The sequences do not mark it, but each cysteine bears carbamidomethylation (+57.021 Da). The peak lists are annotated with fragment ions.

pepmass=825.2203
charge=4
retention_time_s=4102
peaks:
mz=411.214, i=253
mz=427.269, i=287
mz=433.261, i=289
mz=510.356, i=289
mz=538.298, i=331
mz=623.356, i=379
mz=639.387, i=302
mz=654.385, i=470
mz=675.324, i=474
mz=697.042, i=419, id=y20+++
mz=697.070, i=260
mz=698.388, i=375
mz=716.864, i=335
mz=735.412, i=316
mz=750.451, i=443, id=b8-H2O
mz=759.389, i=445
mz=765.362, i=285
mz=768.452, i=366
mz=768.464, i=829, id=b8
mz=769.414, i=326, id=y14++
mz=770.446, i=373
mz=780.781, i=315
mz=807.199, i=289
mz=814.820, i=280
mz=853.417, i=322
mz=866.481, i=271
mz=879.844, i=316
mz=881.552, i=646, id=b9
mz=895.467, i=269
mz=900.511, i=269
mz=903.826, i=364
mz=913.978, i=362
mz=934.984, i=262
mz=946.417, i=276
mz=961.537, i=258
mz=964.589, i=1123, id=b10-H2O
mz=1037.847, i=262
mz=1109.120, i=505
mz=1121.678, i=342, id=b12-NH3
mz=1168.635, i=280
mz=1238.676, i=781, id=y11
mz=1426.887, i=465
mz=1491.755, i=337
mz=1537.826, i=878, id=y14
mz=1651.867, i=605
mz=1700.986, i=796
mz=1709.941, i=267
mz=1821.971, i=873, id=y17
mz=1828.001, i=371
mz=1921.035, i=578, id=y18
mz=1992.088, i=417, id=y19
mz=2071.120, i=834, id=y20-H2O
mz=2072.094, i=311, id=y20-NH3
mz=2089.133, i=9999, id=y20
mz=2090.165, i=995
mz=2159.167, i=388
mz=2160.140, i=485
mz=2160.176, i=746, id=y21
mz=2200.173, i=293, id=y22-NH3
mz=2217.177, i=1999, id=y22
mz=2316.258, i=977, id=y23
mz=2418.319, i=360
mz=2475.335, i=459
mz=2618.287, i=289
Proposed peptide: VLLTVNGAITVGAPAVNGIAVEAEILDHVKADK
Assignment confidence: 0.90
Mods: none
Formula: C147H249N39O46
Error: +5.4 ppm
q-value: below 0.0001
Protein: Large ribosomal subunit protein bL21 (rplU, A0A3M7LDR0)
Location: 38-70
Taxon: Chryseobacterium nematophagum
Neutral mass: 3296.852 Da

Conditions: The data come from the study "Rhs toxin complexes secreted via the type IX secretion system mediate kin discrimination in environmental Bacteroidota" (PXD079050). The sample analysed here came from Chryseobacterium nematophagum. Enzyme used for proteolysis: trypsin. Analysis was carried out on timsTOF HT.